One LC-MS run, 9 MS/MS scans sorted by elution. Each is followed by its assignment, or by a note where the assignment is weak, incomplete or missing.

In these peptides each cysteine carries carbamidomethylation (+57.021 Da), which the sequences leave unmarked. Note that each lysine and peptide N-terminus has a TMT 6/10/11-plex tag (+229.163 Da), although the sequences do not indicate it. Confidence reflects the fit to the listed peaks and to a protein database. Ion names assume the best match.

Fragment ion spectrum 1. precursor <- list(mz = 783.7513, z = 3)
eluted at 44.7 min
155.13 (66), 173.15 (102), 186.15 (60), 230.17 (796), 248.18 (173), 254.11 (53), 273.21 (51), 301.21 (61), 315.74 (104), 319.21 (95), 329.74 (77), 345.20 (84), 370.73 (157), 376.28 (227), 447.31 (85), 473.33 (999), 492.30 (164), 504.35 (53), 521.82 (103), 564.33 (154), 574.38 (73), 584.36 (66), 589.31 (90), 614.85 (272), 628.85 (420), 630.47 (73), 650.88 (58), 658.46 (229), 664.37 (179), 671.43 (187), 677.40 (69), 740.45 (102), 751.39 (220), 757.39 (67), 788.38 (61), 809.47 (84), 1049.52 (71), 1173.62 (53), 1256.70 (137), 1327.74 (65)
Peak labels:
* 376.28 = y1
* 473.33 = y2
* 574.38 = y3
* 671.43 = y4
* 301.21 = b1
* 658.46 = b2
* 329.74 = b2^2+
* 492.30 = b5^2+
* 564.33 = b7^2+
* 1256.70 = b8
* 628.85 = b8^2+
* 1327.74 = b9
* 664.37 = b9^2+
* 740.45 = y5-H3PO4
* 370.73 = y5-H3PO4^2+
* 273.21 = a1
* 630.47 = a2
* 230.17 = whole tag
Putative peptide: AKPNNSGEAPSS[Phospho]PTPK
Estimated probability: 0.95
Modified residues: phosphorylation on S12 | Source protein: DNA ligase 3 (LIG3, P49916) | Precursor neutral mass: 2348.232 Da | Cleavage: one end was not made by the enzyme | Order not shown by the fragments: P3-N5, S6-G7, P10-S12

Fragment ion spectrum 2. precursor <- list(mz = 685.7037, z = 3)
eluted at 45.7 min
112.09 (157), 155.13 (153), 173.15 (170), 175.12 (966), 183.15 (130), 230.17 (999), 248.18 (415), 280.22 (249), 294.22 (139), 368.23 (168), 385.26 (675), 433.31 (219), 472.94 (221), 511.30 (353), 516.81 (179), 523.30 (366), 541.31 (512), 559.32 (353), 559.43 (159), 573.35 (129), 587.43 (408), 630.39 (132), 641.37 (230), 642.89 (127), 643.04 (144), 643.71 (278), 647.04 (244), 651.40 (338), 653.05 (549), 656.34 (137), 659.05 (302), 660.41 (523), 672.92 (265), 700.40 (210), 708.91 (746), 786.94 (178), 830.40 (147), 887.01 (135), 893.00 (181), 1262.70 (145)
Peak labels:
* 175.12 = y1
* 385.26 = y3
* 587.43 = b1
* 294.22 = b1^2+
* 516.81 = b6^2+
* 573.35 = b7^2+
* 651.40 = b8^2+
* 708.91 = b9^2+
* 368.23 = y3-NH3
* 541.31 = y5-H3PO4
* 656.34 = y6-H3PO4
* 642.89 = b8-NH3^2+
* 700.40 = b9-NH3^2+
* 786.94 = b11-H3PO4^2+
* 559.43 = a1
* 653.05 = precursor-H3PO4^3+
* 112.09 = immonium R-NH3
* 230.17 = whole tag
Putative peptide: KPSSSSLRN[Deamidated]S[Phospho]SPIR
Estimated probability: 0.80
Precursor neutral mass: 2054.089 Da

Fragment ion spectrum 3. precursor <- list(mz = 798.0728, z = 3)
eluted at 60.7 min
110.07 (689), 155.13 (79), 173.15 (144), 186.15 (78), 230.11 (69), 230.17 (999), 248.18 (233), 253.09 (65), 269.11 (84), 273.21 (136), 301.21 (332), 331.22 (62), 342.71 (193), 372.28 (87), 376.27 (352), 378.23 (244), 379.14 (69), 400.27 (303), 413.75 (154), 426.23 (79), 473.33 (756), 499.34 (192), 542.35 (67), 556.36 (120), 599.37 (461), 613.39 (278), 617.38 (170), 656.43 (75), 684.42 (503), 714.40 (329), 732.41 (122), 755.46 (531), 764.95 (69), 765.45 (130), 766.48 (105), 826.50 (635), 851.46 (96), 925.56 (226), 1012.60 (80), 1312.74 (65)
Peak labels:
* 376.27 = y1
* 473.33 = y2
* 301.21 = b1
* 400.27 = b2
* 499.34 = b3
* 556.36 = b4
* 613.39 = b5
* 684.42 = b6
* 755.46 = b7
* 826.50 = b8
* 925.56 = b9
* 1012.60 = b10
* 1312.74 = b13
* 542.35 = y3-H3PO4
* 599.37 = y4-H3PO4
* 714.40 = y5-H3PO4
* 851.46 = y6-H3PO4
* 426.23 = y6-H3PO4^2+
* 273.21 = a1
* 372.28 = a2
* 656.43 = a6
* 230.11 = internal TQ
* 253.09 = internal HN[Deamidated]
* 269.11 = internal MH
* 110.07 = immonium H
* 230.17 = whole tag
Putative peptide: AVVGGAAAVSTQAMHN[Deamidated]GS[Phospho]PK
Estimated probability: 0.90
Modified residues: deamidation on N16 and phosphorylation on S18 | Source protein: Leucine-rich repeat and calponin homology domain-containing protein 4 (LRCH4, O75427) | Precursor neutral mass: 2391.197 Da | Order not shown by the fragments: T11-A13, M14-S18

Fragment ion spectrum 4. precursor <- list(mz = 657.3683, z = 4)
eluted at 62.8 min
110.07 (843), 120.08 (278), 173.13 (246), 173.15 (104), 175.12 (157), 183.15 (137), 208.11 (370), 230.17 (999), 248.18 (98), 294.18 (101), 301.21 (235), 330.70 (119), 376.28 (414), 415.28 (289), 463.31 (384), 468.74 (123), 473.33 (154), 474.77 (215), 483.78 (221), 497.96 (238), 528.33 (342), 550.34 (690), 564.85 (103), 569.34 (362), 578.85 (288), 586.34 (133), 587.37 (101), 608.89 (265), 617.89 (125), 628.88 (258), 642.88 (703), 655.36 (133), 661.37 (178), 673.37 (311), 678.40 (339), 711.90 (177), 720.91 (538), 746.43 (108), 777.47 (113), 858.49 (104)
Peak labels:
* 376.28 = y1
* 463.31 = y2
* 550.34 = y3
* 678.40 = y4
* 777.47 = y5
* 415.28 = b3^2+
* 528.33 = b5^2+
* 578.85 = b6^2+
* 642.88 = b7^2+
* 661.37 = y4-NH3
* 330.70 = y4-H2O^2+
* 720.91 = b9-H3PO4^2+
* 230.17 = whole tag
Putative peptide: LEKPETQSS[Phospho]PITVQSSK
Estimated probability: 0.80
Next best: LEKPETQS[Phospho]SPITVQSSK (confidence 0.15)
These differ only in where the modification sits.
Source protein: Integrator complex subunit 12 (INTS12, Q96CB8) | Precursor neutral mass: 2625.444 Da

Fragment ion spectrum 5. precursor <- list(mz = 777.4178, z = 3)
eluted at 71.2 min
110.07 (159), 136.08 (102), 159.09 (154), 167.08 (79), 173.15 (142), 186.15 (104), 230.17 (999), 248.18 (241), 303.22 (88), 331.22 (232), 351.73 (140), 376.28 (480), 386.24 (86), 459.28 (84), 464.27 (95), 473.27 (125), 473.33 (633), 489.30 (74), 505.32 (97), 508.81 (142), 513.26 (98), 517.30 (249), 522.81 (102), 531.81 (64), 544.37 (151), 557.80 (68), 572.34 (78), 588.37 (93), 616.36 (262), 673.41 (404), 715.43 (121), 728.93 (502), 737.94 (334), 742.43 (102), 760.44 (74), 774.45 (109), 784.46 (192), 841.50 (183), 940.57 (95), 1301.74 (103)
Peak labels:
* 376.28 = y1
* 473.33 = y2
* 544.37 = y3
* 351.73 = b2^2+
* 386.24 = b3-H3PO4^2+
* 473.27 = b5-H3PO4^2+
* 513.26 = b5-H2O^2+
* 522.81 = b6-H3PO4^2+
* 572.34 = b7-H3PO4^2+
* 159.09 = immonium W
* 230.17 = whole tag
Putative peptide: KDS[Phospho]SSVVEWTQAPK isolated at M+1
Estimated probability: 0.50
Next best: KDSSS[Phospho]VVEWTQAPK isolated at M+1 (confidence 0.15); KDSS[Phospho]SVVEWTQAPK isolated at M+1 (confidence 0.10)
These differ only in where the modification sits.
Precursor neutral mass: 2329.232 Da (M+1 peak)

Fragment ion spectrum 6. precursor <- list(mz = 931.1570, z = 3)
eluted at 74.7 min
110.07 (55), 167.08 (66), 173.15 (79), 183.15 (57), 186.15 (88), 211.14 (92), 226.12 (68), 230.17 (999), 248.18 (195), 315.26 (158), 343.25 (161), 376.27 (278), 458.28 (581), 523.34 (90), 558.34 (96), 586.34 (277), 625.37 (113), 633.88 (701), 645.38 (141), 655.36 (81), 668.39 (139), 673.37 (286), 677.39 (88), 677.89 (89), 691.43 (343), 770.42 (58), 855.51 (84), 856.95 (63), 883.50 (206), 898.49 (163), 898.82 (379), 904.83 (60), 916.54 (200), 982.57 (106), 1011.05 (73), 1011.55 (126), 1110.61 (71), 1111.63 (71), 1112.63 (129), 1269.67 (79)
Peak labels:
* 376.27 = y1
* 523.34 = y2
* 691.43 = y4
* 916.54 = y6
* 633.88 = y9^2+
* 343.25 = b1
* 458.28 = b2
* 586.34 = b3
* 673.37 = b4
* 770.42 = b5
* 883.50 = b6
* 982.57 = b7
* 625.37 = y9-NH3^2+
* 668.39 = y10-H3PO4^2+
* 1011.05 = y17-H3PO4^2+
* 655.36 = b4-H2O
* 315.26 = a1
* 558.34 = a3
* 645.38 = a4
* 855.51 = a6
* 898.49 = precursor-H3PO4^3+
* 183.15 = internal PL-CO
* 211.14 = internal PL
* 226.12 = internal PQ
* 230.17 = whole tag
* 898.82 = precursor-H3PO4^3+ isotope
* 1011.55 = y17-H3PO4^2+ isotope
Putative peptide: LDQSPLVSSSDS[Phospho]PPRPQPAFK
Estimated probability: 0.65
Next best: LDQSPLVS[Phospho]SSDSPPRPQPAFK (confidence 0.10); LDQSPLVSS[Phospho]SDSPPRPQPAFK (confidence 0.10); LDQSPLVSSS[Phospho]DSPPRPQPAFK (confidence 0.10)
These differ only in where the modification sits.
Source protein: Reticulon-4 (RTN4, Q9NQC3) | Precursor neutral mass: 2790.449 Da

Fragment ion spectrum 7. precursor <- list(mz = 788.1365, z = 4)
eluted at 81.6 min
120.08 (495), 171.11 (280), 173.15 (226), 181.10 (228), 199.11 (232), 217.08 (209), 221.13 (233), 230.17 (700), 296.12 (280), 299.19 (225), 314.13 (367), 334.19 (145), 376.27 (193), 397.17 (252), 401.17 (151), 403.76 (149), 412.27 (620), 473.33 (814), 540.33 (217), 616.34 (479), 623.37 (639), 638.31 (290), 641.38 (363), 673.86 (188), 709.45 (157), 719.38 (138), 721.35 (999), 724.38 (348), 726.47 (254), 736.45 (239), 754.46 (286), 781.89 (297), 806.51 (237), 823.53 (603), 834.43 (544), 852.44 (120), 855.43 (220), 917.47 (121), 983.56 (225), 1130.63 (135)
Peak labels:
* 376.27 = y1
* 473.33 = y2
* 726.47 = y4
* 823.53 = y5
* 412.27 = y5^2+
* 983.56 = y6
* 1130.63 = y7
* 616.34 = y8^2+
* 673.86 = y9^2+
* 724.38 = y10^2+
* 781.89 = y11^2+
* 855.43 = y12^2+
* 397.17 = b1
* 638.31 = b3
* 852.44 = b5
* 709.45 = y4-NH3
* 806.51 = y5-NH3
* 403.76 = y5-NH3^2+
* 540.33 = b3-H3PO4
* 641.38 = b4-H3PO4
* 721.35 = b4-H2O
* 754.46 = b5-H3PO4
* 834.43 = b5-H2O
* 171.11 = internal PT-CO
* 181.10 = internal PT-H2O
* 199.11 = internal PT
* 217.08 = internal TD
* 296.12 = internal PTD-H2O
* 314.13 = internal PTD
* 401.17 = internal PTDS
* 120.08 = immonium F
* 230.17 = whole tag
Putative peptide: S[Phospho]LQTLPTDSSTFDTDTFCPPRPK
Estimated probability: 0.99
Modified residues: phosphorylation on S1 | Source protein: Mitochondrial dynamics protein MIEF1 (MIEF1, Q9NQG6) | Precursor neutral mass: 3148.517 Da | Order not shown by the fragments: L2-Q3, T4-L5, P6-T11, P20-R21

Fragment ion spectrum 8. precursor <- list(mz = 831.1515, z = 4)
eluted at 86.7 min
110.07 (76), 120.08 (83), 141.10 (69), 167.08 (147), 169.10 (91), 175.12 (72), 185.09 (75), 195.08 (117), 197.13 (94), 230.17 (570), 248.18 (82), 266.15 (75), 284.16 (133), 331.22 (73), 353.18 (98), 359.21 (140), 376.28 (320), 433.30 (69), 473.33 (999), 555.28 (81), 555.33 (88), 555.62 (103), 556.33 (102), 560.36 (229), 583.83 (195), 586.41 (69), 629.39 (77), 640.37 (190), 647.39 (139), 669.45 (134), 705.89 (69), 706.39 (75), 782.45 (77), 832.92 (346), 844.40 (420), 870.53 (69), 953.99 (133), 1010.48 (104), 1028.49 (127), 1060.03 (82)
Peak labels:
* 376.28 = y1
* 473.33 = y2
* 586.41 = y3
* 583.83 = b6^2+
* 640.37 = b7^2+
* 705.89 = b8^2+
* 120.08 = immonium F
* 230.17 = whole tag
* 706.39 = b8^2+ isotope
Putative peptide: SFSKEELMSSDLEETAGS[Phospho]TS[Phospho]IPK isolated at M+1
Estimated probability: 0.10
Next best: SFSKEELMSS[Phospho]DLEETAGS[Phospho]TSIPK isolated at M+1 (confidence 0.05); SFSKEELMSSDLEETAGS[Phospho]T[Phospho]SIPK isolated at M+1 (confidence 0.05); SFSKEELMSSDLEET[Phospho]AGS[Phospho]TSIPK isolated at M+1 (confidence 0.05)
These differ only in where the modification sits.
Precursor neutral mass: 3320.577 Da (M+1 peak)

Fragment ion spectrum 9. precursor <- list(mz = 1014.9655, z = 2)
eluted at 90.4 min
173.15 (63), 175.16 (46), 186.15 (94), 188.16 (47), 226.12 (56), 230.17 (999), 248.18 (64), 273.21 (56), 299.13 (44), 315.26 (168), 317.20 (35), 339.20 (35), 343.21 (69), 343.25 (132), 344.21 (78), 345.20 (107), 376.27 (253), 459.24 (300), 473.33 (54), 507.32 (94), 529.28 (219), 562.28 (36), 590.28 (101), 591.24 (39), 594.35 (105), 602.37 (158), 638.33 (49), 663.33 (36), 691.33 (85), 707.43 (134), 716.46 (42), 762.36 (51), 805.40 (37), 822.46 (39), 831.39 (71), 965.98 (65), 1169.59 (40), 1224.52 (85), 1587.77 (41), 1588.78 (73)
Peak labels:
* 376.27 = y1
* 507.32 = y2
* 594.35 = y3
* 707.43 = y4
* 822.46 = y5
* 344.21 = b1
* 459.24 = b2
* 590.28 = b3
* 1169.59 = y8-H2O
* 831.39 = b6-H3PO4
* 1224.52 = b9-H3PO4
* 562.28 = a3
* 965.98 = precursor-H3PO4^2+
* 230.17 = whole tag
Putative peptide: NN[Deamidated]MT[Phospho]ASMFDLSMK
Estimated probability: 0.55
Next best: N[Deamidated]NMT[Phospho]ASMFDLSMK (confidence 0.30)
Precursor neutral mass: 2027.916 Da

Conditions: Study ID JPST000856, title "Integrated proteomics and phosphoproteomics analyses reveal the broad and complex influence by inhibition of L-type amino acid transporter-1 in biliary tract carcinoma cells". The sample comes from Homo sapiens. Conditions of this sample: strain: HuCCT1; material: biliary tract cancer cells; extract: IMAC phosphopeptide enrichment. The enzyme used for digestion was trypsin. Acquired on Q Exactive.